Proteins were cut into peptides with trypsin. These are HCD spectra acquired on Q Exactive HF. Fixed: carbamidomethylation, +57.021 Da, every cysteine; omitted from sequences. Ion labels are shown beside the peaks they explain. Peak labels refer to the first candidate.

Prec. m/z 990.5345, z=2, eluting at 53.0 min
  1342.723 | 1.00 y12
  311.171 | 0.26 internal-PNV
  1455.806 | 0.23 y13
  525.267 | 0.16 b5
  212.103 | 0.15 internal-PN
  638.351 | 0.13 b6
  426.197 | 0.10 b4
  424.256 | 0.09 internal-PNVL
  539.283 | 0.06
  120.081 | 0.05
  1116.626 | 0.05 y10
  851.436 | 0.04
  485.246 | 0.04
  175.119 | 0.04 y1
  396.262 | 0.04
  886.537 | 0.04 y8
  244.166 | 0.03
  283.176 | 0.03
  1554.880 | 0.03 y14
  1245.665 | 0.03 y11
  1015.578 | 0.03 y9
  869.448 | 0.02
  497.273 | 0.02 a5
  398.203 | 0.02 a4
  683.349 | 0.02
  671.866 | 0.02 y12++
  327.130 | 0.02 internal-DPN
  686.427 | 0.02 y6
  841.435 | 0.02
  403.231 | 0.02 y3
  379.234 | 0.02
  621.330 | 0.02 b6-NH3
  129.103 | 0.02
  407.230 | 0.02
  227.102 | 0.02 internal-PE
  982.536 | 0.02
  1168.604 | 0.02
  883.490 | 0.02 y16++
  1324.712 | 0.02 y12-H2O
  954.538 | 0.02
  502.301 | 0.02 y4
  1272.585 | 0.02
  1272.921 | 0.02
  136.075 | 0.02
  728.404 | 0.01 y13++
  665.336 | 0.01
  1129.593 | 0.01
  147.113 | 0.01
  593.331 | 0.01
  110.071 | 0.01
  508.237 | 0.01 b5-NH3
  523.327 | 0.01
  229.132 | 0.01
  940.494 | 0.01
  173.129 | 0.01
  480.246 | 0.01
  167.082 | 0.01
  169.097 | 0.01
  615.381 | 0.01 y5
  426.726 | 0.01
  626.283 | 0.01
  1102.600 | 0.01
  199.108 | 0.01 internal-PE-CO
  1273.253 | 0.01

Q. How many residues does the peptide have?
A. Peptide length = 18 residues.

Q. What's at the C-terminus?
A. R (arginine).

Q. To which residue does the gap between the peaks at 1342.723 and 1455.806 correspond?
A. The separation is 113.083, consistent with leucine or isoleucine (L/I) at residue mass 113.084.

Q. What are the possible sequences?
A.
1) VDPNVLPETESLALVIDR [high]

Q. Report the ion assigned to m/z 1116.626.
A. The peak at m/z 1116.626 is the ion y10, which here means the last 10 residues (TESLALVIDR), charge 1+.